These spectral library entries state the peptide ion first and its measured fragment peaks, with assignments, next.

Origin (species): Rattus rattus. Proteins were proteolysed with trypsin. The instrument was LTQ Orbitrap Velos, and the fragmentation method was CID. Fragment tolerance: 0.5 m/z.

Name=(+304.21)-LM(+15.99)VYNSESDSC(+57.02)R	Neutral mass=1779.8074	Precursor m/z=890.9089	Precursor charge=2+
418.38 ... 9 (b1+), 422.25 ... 11 (y3+), 501.34 ... 4, 565.24 ... 3 (b2+), 600.49 ... 2, 624.28 ... 6 (y5+), 664.46 ... 2 (b3+), 775.51 ... 4
827.54 ... 3 (b4+), 840.42 ... 3 (y7+), 849.88 ... 1, 850.70 ... 7, 858.34 ... 9, 859.21 ... 100, 937.25 ... 2, 941.48 ... 2 (b5+)
954.48 ... 4 (y8+), 955.61 ... 1 (y8+ iso1), 1093.63 ... 3, 1117.47 ... 10 (y9+), 1118.43 ... 4 (y9+ iso1), 1157.60 ... 3 (b7+), 1216.57 ... 5 (y10+), 1217.56 ... 4 (y10+ iso1)
1295.66 ... 5, 1296.68 ... 2, 1299.57 ... 13, 1300.52 ... 7, 1359.63 ... 5 (b9+), 1360.67 ... 3 (b9+ iso1), 1363.53 ... 6 (y11+), 1364.64 ... 3 (y11+ iso1)
1412.62 ... 12, 1413.57 ... 6, 1476.59 ... 8, 1477.65 ... 4, 1498.66 ... 1, 1499.74 ... 2, 1562.72 ... 1, 1636.68 ... 1
$$$$
Estimated confidence: almost certain, 99%

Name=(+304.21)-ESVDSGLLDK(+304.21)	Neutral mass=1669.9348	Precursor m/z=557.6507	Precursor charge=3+
201.15 ... 3, 219.22 ... 3, 305.38 ... 2, 340.38 ... 12 (y3++), 431.38 ... 12 (b6-H2O++), 434.36 ... 12 (b1+), 440.42 ... 7 (b6++), 451.39 ... 40 (y1+)
452.38 ... 5 (y1+ iso1), 482.73 ... 3, 486.27 ... 3, 487.66 ... 4, 496.92 ... 37 (b7++), 531.32 ... 3, 565.36 ... 5, 566.36 ... 100 (y2+)
567.34 ... 17 (y2+ iso1), 601.53 ... 6, 602.39 ... 4, 610.78 ... 3, 620.40 ... 6 (b3+), 661.40 ... 4 (y3-H2O+), 672.39 ... 4, 678.48 ... 2
679.50 ... 40 (y3+), 680.48 ... 10 (y3+ iso1), 684.09 ... 14, 725.19 ... 3, 726.18 ... 7, 727.15 ... 14, 735.46 ... 5 (b4+), 822.48 ... 3 (b5+)
861.50 ... 3 (b6-H2O+), 878.60 ... 3, 879.50 ... 43 (b6+), 880.48 ... 13 (b6+ iso1), 974.46 ... 2, 991.72 ... 3, 992.56 ... 41 (b7+), 993.53 ... 17 (b7+ iso1)
$$$$
Estimated confidence: almost certain, 99%

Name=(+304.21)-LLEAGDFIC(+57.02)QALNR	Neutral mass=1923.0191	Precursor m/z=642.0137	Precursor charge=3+
272.25 ... 4 (y2-NH3+), 289.23 ... 21 (y2+), 360.29 ... 3, 381.35 ... 7 (y6++), 402.30 ... 17 (y3+), 403.31 ... 3 (y3+ iso1), 418.34 ... 6 (b1+), 437.92 ... 5 (y7++)
452.30 ... 3 (b6++), 473.27 ... 18 (y4+), 511.98 ... 4, 525.85 ... 9 (b7++), 531.37 ... 8 (b2+), 559.44 ... 6, 568.46 ... 3, 582.58 ... 9 (b8++)
584.34 ... 3 (y5-NH3+), 601.36 ... 14 (y5+), 602.36 ... 5 (y5+ iso1), 660.46 ... 10 (b3+), 662.54 ... 4 (b9++), 726.60 ... 7 (b10++), 731.53 ... 6 (b4+), 743.41 ... 11 (y6-H2O+)
744.43 ... 10, 745.42 ... 3, 753.16 ... 4 (b11-H2O++), 761.70 ... 100 (b11++), 762.48 ... 49, 788.54 ... 3 (b5+), 818.68 ... 21 (b12++), 857.53 ... 3 (y7-NH3+)
874.54 ... 10 (y7+), 875.68 ... 8, 903.57 ... 21 (b6+), 904.57 ... 8 (b6+ iso1), 1050.65 ... 27 (b7+), 1051.71 ... 10 (b7+ iso1), 1163.68 ... 14 (b8+), 1164.65 ... 6 (b8+ iso1)
$$$$
Estimated confidence: almost certain, 99%

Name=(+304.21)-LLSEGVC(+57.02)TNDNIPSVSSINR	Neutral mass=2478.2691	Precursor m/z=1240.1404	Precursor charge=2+
418.38 ... 19 (b1+), 531.37 ... 16 (b2+), 576.34 ... 10 (y5+), 618.51 ... 6 (b3+), 747.56 ... 11 (b4+), 804.61 ... 13 (b5+), 841.57 ... 8 (y8-H2O+), 842.55 ... 7
859.58 ... 100 (y8+), 860.62 ... 33 (y8+ iso1), 903.63 ... 16 (b6+), 972.66 ... 11 (y9+), 973.61 ... 6 (y9+ iso1), 1069.67 ... 6 (y10-NH3+), 1086.66 ... 56 (y10+), 1087.68 ... 24 (y10+ iso1)
1201.68 ... 8 (y11+), 1278.74 ... 6 (b9+), 1315.60 ... 7 (y12+), 1393.66 ... 36 (b10+), 1394.72 ... 20 (b10+ iso1), 1416.70 ... 10 (y13+), 1507.73 ... 21 (b11+), 1508.76 ... 14 (b11+ iso1)
1559.77 ... 10 (y14-NH3+), 1560.67 ... 6 (y14-NH3+ iso1), 1576.73 ... 22 (y14+), 1577.76 ... 18 (y14+ iso1), 1592.77 ... 6 (a12+), 1603.90 ... 6 (b12-NH3+), 1620.78 ... 49 (b12+), 1621.80 ... 31 (b12+ iso1)
1622.78 ... 12, 1732.83 ... 25 (y16+), 1733.85 ... 19 (y16+ iso1), 1734.85 ... 7, 1862.94 ... 7, 1948.76 ... 15 (y18+), 1949.72 ... 15 (y18+ iso1), 1950.83 ... 8
$$$$
Estimated confidence: almost certain, 99%

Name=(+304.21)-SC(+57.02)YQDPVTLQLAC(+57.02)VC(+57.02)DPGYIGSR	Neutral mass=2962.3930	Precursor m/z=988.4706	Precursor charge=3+
319.20 ... 18 (y3+), 432.32 ... 37 (y4+), 676.04 ... 27, 749.42 ... 100 (y7+), 750.47 ... 32 (y7+ iso1), 805.69 ... 94 (b11++), 841.26 ... 41 (b12++), 843.40 ... 14 (b4+)
864.50 ... 53 (y8+), 865.56 ... 20 (y8+ iso1), 875.75 ... 14, 925.38 ... 29, 953.56 ... 16, 958.46 ... 29 (b5+), 1024.52 ... 81 (y9+), 1025.49 ... 41 (y9+ iso1)
1050.65 ... 16 (b15++), 1076.67 ... 11, 1108.27 ... 28 (b16++), 1123.52 ... 19 (y10+), 1124.54 ... 14 (y10+ iso1), 1154.58 ... 37 (b7+), 1155.57 ... 19 (b7+ iso1), 1156.64 ... 11
1252.94 ... 10, 1255.69 ... 12 (b8+), 1257.79 ... 12 (b19-H2O++), 1266.86 ... 81 (b19++), 1267.63 ... 33, 1283.51 ... 27 (y11+), 1284.60 ... 17 (y11+ iso1), 1323.45 ... 63 (b20++)
1324.12 ... 22, 1354.58 ... 18 (y12+), 1368.70 ... 31 (b9+), 1369.70 ... 18 (b9+ iso1), 1496.71 ... 12 (b10+), 1609.79 ... 11 (b11+), 1680.83 ... 18 (b12+), 1681.78 ... 20 (b12+ iso1)
$$$$
Estimated confidence: almost certain, 99%